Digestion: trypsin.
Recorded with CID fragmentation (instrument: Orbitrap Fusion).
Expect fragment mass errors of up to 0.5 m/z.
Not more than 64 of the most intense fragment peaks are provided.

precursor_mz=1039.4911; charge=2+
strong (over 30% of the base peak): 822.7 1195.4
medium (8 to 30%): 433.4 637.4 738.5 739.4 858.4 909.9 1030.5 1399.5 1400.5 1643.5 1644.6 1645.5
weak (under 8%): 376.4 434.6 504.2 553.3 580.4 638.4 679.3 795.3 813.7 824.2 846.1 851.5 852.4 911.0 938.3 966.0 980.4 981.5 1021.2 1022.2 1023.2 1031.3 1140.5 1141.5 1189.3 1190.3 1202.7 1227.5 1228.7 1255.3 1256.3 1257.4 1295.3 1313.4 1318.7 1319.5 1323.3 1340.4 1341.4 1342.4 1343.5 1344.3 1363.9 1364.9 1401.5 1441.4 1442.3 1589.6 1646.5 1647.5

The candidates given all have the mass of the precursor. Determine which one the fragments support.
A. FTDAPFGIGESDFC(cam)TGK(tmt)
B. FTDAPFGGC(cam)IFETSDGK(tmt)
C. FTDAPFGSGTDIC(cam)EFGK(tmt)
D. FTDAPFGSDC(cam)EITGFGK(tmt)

FTDAPFGSDC(cam)EITGFGK(tmt), candidate D.

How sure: secure, 99%
Peak labels:
| m/z | ion |
|---|---|
| 376.4 | y1 |
| 433.4 | y2 |
| 434.6 | y2 iso1 |
| 504.2 | a5 |
| 580.4 | y3 |
| 637.4 | y4 |
| 638.4 | y4 iso1 |
| 679.3 | b6 |
| 738.5 | y5 |
| 739.4 | y5 iso1 |
| 795.3 | a8 |
| 822.7 | y13++ |
| 851.5 | y6 |
| 858.4 | y14++ |
| 938.3 | b9 |
| 966.0 | y16++ |
| 980.4 | y7 |
| 1030.5 | precursor-H2O++ |
| 1140.5 | y8 |
| 1227.5 | b11 |
| 1340.4 | b12 |
| 1341.4 | b12 iso1 |
| 1342.4 | y10 |
| 1343.5 | y10 iso1 |
| 1399.5 | y11 |
| 1441.4 | b13 |
| 1442.3 | b13 iso1 |
| 1643.5 | y13 |
| 1644.6 | y13 iso1 |